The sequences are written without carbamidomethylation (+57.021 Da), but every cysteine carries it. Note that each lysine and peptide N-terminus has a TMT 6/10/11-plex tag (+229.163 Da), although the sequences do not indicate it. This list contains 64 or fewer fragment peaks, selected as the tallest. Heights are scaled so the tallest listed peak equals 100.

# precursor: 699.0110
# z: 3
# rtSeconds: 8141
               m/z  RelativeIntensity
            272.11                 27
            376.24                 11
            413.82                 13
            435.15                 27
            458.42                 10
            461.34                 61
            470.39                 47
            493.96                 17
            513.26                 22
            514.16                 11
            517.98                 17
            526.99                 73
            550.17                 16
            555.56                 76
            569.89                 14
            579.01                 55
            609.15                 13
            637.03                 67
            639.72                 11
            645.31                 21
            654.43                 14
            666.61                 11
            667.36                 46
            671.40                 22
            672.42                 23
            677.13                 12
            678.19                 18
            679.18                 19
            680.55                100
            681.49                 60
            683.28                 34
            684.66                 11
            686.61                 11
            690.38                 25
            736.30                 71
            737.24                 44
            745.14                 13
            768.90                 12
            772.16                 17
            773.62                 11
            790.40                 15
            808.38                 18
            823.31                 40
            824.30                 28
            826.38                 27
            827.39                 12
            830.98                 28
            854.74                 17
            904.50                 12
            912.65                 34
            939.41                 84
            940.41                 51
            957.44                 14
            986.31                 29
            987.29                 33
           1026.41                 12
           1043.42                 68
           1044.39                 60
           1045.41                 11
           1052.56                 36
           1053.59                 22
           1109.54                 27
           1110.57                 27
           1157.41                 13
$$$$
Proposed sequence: GPEPDTIIGYSGEDYPR, 99%
Formula: C90[13C]4H140N21[15N]O32
Calculated monoisotopic mass: 2094.0109 Da
Error: +0.2 ppm
Explained intensity: 61%
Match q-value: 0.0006
Protein: Neurofascin (Nfasc, A0A087WPX3)
Residues the ladder does not order: G1-E3, P4-T6, P16-R17
Explained peaks: 272.11 = y2, 435.15 = y3, 493.96 = y8 2+, 513.26 = b3, 517.98 = b8-H2O 2+, 526.99 = b8 2+, 550.17 = y4, 555.56 = b9 2+, 569.89 = y10-H2O 2+, 579.01 = y10 2+, 637.03 = b10 2+, 671.40 = b11-H2O 2+, 679.18 = y5, 680.55 = b11 2+, 736.30 = y6, 737.24 = y6 isotope, 773.62 = b13 2+, 808.38 = b6-H2O, 823.31 = y7, 826.38 = b6, 827.39 = b6 isotope, 830.98 = b14 2+, 912.65 = b15 2+, 939.41 = b7, 940.41 = b7 isotope, 986.31 = y8, 1026.41 = y9-NH3, 1043.42 = y9, 1052.56 = b8, 1053.59 = b8 isotope, 1109.54 = b9

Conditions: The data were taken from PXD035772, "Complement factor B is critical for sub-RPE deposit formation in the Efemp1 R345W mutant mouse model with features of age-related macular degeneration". Species of origin: Mus musculus. Digestion enzyme: trypsin. The fragmentation method was CID, and the measurements were made on Orbitrap Fusion Lumos. Low-resolution MS/MS; allow 0.5 m/z on fragment masses.